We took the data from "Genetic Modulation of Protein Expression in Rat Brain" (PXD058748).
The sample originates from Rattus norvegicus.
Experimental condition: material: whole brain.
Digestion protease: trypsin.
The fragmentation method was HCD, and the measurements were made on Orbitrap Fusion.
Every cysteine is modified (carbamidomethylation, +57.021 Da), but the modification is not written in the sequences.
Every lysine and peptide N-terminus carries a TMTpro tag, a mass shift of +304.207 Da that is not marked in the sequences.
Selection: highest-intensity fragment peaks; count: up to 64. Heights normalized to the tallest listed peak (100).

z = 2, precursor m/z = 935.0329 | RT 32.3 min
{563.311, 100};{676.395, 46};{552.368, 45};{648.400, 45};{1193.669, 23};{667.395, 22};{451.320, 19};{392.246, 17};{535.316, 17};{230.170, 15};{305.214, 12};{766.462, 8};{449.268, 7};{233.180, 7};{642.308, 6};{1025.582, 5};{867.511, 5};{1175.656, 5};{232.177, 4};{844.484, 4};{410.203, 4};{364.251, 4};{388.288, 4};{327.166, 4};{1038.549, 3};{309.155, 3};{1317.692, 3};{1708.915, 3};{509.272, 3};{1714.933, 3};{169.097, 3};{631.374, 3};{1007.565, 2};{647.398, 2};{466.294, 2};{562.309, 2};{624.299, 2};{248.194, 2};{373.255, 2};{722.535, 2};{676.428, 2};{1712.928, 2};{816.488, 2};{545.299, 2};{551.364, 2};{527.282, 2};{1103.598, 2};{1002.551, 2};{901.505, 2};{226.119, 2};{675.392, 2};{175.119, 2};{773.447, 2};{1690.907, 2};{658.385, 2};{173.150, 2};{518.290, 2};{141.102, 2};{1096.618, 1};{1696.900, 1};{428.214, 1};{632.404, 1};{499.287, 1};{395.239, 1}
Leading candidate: SGNIPAGTTVDTK
Reliability: secure
Competing matches: none
Molecular formula: C68[13C]14H139N17[15N]4O27; Monoisotopic mass: 1868.0500 Da; Matched intensity: 82%; Backbone bonds with an ion: 12 of 12; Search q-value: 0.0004; Neutral mass: 1868.051 Da; Stretches of unproven order: none
Interpreted peaks:
{563.311, 100} = b3;{676.395, 46} = b4;{552.368, 45} = y2;{648.400, 45} = a4;{1193.669, 23} = y9;{667.395, 22} = y3;{451.320, 19} = y1;{392.246, 17} = b1;{535.316, 17} = a3;{230.170, 15} = ?;{305.214, 12} = tag ion;{766.462, 8} = y4;{449.268, 7} = b2;{233.180, 7} = ?;{642.308, 6} = ?;{1025.582, 5} = y7;{867.511, 5} = y5;{1175.656, 5} = y9-H2O;{232.177, 4} = ?;{844.484, 4} = b6;{410.203, 4} = ?;{364.251, 4} = a1;{388.288, 4} = ?;{327.166, 4} = internal-PAGT;{1038.549, 3} = ?;{309.155, 3} = ?;{1317.692, 3} = b11;{1708.915, 3} = ?;{509.272, 3} = ?;{1714.933, 3} = ?;{169.097, 3} = internal-PA;{631.374, 3} = ?;{1007.565, 2} = y7-H2O;{647.398, 2} = ?;{466.294, 2} = ?;{562.309, 2} = ?;{624.299, 2} = ?;{248.194, 2} = ?;{373.255, 2} = ?;{722.535, 2} = ?;{676.428, 2} = ?;{1712.928, 2} = ?;{816.488, 2} = a6;{545.299, 2} = b3-H2O;{551.364, 2} = ?;{527.282, 2} = internal-PAGTTV;{1103.598, 2} = b9;{1002.551, 2} = b8;{901.505, 2} = b7;{226.119, 2} = internal-PAG;{675.392, 2} = ?;{175.119, 2} = ?;{773.447, 2} = b5;{1690.907, 2} = ?;{658.385, 2} = b4-H2O;{173.150, 2} = ?;{518.290, 2} = ?;{141.102, 2} = internal-PA-CO;{1096.618, 1} = y8;{1696.900, 1} = ?;{428.214, 1} = internal-PAGTT;{632.404, 1} = ?;{499.287, 1} = ?;{395.239, 1} = ?